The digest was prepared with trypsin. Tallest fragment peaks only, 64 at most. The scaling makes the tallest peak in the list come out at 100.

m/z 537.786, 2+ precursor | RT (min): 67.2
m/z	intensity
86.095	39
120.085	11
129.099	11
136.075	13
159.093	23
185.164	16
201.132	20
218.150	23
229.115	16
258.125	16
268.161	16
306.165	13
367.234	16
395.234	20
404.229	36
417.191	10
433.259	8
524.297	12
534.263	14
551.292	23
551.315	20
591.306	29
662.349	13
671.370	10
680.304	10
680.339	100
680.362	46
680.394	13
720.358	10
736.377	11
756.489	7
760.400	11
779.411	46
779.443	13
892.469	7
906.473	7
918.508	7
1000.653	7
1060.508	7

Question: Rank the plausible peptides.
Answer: (-17.03)-QALVEFWAK (confidence 99%)

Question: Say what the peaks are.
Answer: 218.150: y2 +AK, 404.229: y3 +W, 551.292: y4 +F, 680.339: y5 +E, 779.411: y6 +V, 395.234: b4, 534.263: y4-NH3, 268.161: a3, 367.234: a4, 258.125: int. WA, 86.095: L/I immonium, 159.093: W immonium

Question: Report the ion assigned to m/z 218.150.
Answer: That's y2 at m/z 218.150, in other words the last 2 residues (AK), charge 1+.

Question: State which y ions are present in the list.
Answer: y2, y3, y4, y5 and y6.

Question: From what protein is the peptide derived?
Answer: Putative peptidyl-prolyl cis-trans isomerase HP_0175 (HP_0175, P56112, Helicobacter pylori), residues 116 to 124.

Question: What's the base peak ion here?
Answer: That peak, m/z 680.339, is y5: the last 5 residues (EFWAK), charge 1+.